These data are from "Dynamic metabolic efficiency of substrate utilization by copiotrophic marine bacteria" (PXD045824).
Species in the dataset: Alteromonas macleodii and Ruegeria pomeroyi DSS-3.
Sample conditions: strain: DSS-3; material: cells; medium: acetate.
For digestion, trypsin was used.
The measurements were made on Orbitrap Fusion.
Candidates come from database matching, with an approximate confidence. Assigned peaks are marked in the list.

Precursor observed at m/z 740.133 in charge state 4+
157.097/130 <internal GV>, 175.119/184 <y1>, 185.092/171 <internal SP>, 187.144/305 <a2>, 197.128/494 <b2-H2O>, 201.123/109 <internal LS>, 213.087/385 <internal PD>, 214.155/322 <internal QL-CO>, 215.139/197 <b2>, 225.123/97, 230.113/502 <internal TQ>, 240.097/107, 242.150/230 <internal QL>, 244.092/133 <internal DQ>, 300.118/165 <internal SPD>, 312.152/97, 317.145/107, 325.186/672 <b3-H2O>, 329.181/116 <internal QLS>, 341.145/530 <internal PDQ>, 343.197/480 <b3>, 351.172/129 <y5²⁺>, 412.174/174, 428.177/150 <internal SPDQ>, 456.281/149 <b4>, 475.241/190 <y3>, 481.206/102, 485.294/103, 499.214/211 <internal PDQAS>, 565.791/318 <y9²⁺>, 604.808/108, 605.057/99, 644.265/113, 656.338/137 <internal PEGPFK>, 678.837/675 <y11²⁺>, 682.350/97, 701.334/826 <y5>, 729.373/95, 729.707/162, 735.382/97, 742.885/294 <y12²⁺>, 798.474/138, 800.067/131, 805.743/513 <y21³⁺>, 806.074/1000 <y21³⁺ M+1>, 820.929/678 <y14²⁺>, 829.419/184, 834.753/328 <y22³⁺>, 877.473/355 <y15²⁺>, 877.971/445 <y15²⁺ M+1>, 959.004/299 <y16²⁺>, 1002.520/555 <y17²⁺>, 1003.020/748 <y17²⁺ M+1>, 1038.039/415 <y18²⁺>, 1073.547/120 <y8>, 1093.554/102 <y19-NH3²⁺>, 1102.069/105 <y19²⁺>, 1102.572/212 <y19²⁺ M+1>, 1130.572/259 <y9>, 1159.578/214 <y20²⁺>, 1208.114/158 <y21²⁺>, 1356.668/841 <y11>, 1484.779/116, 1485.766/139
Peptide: LTQLSPDQASYIGVKPEGPFKPEHYR
Est. probability: 0.99
Alternative assignments: n/a
Modified residues: none; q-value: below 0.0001; Residues whose order the peaks leave open: L1-T2, G13-V14, P16-E17, P19-K21, P22-E23, H24-Y25